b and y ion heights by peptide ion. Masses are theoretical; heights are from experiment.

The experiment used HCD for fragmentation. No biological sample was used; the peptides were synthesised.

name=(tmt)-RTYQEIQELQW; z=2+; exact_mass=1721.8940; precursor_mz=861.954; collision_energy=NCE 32
pico 205.097 intens. 46 [y1], pico 333.156 intens. 70 [y2], pico 386.271 intens. 23 [b1], pico 454.245 intens. 139 [b5^2], pico 510.787 intens. 70 [b6^2], pico 574.817 intens. 302 [b7^2], pico 639.338 intens. 999 [b8^2], pico 695.880 intens. 418 [b9^2],
pico 759.909 intens. 558 [b10^2], pico 778.441 intens. 46 [b4], pico 907.484 intens. 209 [b5], pico 1020.568 intens. 139 [b6], pico 1148.626 intens. 163 [b7], pico 1277.669 intens. 465 [b8], pico 1390.753 intens. 256 [b9], pico 1518.811 intens. 93 [b10]
END

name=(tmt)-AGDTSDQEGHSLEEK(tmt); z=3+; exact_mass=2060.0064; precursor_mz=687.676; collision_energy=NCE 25
pico 376.276 intens. 166 [y1], pico 473.256 intens. 250 [b3], pico 486.272 intens. 500 [y6^2], pico 505.318 intens. 333 [y2], pico 514.782 intens. 333 [y7^2], pico 614.276 intens. 999 [b10^2], pico 634.361 intens. 583 [y3], pico 643.333 intens. 333 [y9^2],
pico 657.792 intens. 833 [b11^2], pico 714.334 intens. 333 [b12^2], pico 747.445 intens. 583 [y4], pico 776.362 intens. 416 [b6], pico 778.855 intens. 416 [b13^2], pico 794.886 intens. 333 [y12^2], pico 834.477 intens. 833 [y5], pico 843.376 intens. 250 [b14^2],
pico 904.421 intens. 83 [b7], pico 1028.557 intens. 83 [y7], pico 1033.464 intens. 250 [b8], pico 1090.485 intens. 333 [b9]
END

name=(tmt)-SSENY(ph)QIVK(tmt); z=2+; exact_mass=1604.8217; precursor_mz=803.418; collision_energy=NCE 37
pico 317.202 intens. 300 [b1], pico 376.276 intens. 999 [y1], pico 404.234 intens. 170 [b2], pico 475.344 intens. 500 [y2], pico 533.277 intens. 270 [b3], pico 588.428 intens. 210 [y3], pico 647.320 intens. 220 [b4], pico 716.487 intens. 140 [y4],
pico 890.349 intens. 150 [b5], pico 959.516 intens. 70 [y5], pico 1018.408 intens. 310 [b6], pico 1073.559 intens. 80 [y6], pico 1131.492 intens. 210 [b7], pico 1230.561 intens. 180 [b8], pico 1289.634 intens. 80 [y8]
END

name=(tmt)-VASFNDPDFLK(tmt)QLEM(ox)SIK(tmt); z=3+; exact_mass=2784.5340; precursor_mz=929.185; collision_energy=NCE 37
pico 329.239 intens. 509 [b1], pico 376.276 intens. 480 [y1], pico 400.276 intens. 330 [b2], pico 487.308 intens. 210 [b3], pico 489.360 intens. 180 [y2], pico 576.392 intens. 160 [y3], pico 634.376 intens. 100 [b4], pico 723.427 intens. 30 [y4],
pico 725.939 intens. 20 [y8^2], pico 748.419 intens. 120 [b5], pico 782.481 intens. 10 [y9^2], pico 846.972 intens. 150 [b11^2], pico 852.470 intens. 50 [y5], pico 856.015 intens. 90 [y10^2], pico 863.446 intens. 999 [b6], pico 911.001 intens. 130 [b12^2],
pico 962.055 intens. 120 [y12^2], pico 965.554 intens. 20 [y6], pico 967.543 intens. 80 [b13^2], pico 1032.064 intens. 60 [b14^2], pico 1075.526 intens. 160 [b8], pico 1093.612 intens. 30 [y7], pico 1222.594 intens. 40 [b9], pico 1229.159 intens. 10 [y17^2],
pico 1335.678 intens. 30 [b10]
END

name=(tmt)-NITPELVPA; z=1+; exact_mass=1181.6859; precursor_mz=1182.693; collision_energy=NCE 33
pico 187.108 intens. 30 [y2], pico 344.213 intens. 290 [b1], pico 457.297 intens. 470 [b2], pico 558.345 intens. 999 [b3], pico 625.356 intens. 20 [y6], pico 784.440 intens. 549 [b5], pico 897.524 intens. 919 [b6], pico 996.593 intens. 719 [b7]
END

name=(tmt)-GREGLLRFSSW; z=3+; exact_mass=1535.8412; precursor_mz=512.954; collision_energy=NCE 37
pico 205.097 intens. 999 [y1], pico 222.150 intens. 354 [b2^2], pico 287.192 intens. 113 [b1], pico 292.129 intens. 419 [y2], pico 315.182 intens. 97 [b4^2], pico 371.724 intens. 274 [b5^2], pico 428.266 intens. 226 [b6^2], pico 629.357 intens. 145 [b4],
pico 666.883 intens. 177 [b10^2], pico 795.415 intens. 580 [y6], pico 908.499 intens. 274 [y7], pico 965.520 intens. 387 [y8], pico 1094.563 intens. 226 [y9]
END

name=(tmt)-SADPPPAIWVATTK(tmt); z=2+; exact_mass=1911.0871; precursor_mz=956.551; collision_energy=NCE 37
pico 317.202 intens. 80 [b1], pico 376.276 intens. 90 [y1], pico 388.239 intens. 90 [b2], pico 477.323 intens. 60 [y2], pico 503.266 intens. 999 [b3], pico 578.371 intens. 80 [y3], pico 600.319 intens. 50 [b4], pico 649.408 intens. 110 [y4],
pico 656.895 intens. 60 [y10^2], pico 697.372 intens. 10 [b5], pico 705.421 intens. 50 [y11^2], pico 748.477 intens. 60 [y5], pico 865.462 intens. 20 [b7], pico 934.556 intens. 80 [y6], pico 978.546 intens. 20 [b8], pico 1047.640 intens. 20 [y7],
pico 1215.730 intens. 40 [y9], pico 1312.783 intens. 40 [y10], pico 1409.835 intens. 100 [y11]
END

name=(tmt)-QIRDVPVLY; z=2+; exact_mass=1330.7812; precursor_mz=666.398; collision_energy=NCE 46
pico 182.081 intens. 90 [y1], pico 295.165 intens. 50 [y2], pico 358.229 intens. 310 [b1], pico 371.724 intens. 999 [b4^2], pico 421.258 intens. 100 [b5^2], pico 469.785 intens. 340 [b6^2], pico 471.313 intens. 210 [b2], pico 491.286 intens. 20 [y4],
pico 519.319 intens. 50 [b7^2], pico 627.414 intens. 60 [b3], pico 742.441 intens. 240 [b4], pico 841.509 intens. 50 [b5], pico 938.562 intens. 30 [b6], pico 974.567 intens. 10 [y8], pico 1037.630 intens. 20 [b7]
END

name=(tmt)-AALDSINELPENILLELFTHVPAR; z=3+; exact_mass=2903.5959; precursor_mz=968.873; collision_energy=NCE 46
pico 175.119 intens. 210 [y1], pico 246.156 intens. 20 [y2], pico 301.207 intens. 220 [b1], pico 343.209 intens. 350 [y3], pico 372.244 intens. 340 [b2], pico 442.277 intens. 120 [y4], pico 485.328 intens. 240 [b3], pico 579.336 intens. 100 [y5],
pico 600.355 intens. 999 [b4], pico 680.384 intens. 100 [y6], pico 687.387 intens. 989 [b5], pico 800.472 intens. 320 [b6], pico 826.462 intens. 20 [y14^2], pico 827.452 intens. 100 [y7], pico 914.514 intens. 350 [b7], pico 940.536 intens. 100 [y8],
pico 1043.557 intens. 360 [b8], pico 1069.579 intens. 100 [y9], pico 1156.641 intens. 120 [b9], pico 1182.663 intens. 110 [y10], pico 1295.747 intens. 90 [y11], pico 1408.831 intens. 10 [y12], pico 1522.874 intens. 10 [y13], pico 1748.969 intens. 20 [y15]
END

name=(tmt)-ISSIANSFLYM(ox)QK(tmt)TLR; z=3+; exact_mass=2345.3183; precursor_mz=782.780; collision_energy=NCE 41
pico 175.119 intens. 719 [y1], pico 288.203 intens. 200 [y2], pico 343.254 intens. 669 [b1], pico 373.758 intens. 40 [y4^2], pico 389.251 intens. 150 [y3], pico 430.286 intens. 430 [b2], pico 437.787 intens. 100 [y5^2], pico 511.305 intens. 20 [y6^2],
pico 517.318 intens. 979 [b3], pico 630.402 intens. 999 [b4], pico 701.440 intens. 969 [b5], pico 746.509 intens. 100 [y4], pico 815.482 intens. 579 [b6], pico 902.514 intens. 669 [b7], pico 1021.603 intens. 230 [y6], pico 1049.583 intens. 320 [b8],
pico 1086.611 intens. 30 [b15^2], pico 1162.667 intens. 210 [b9], pico 1297.750 intens. 80 [y8], pico 1325.730 intens. 50 [b10]
END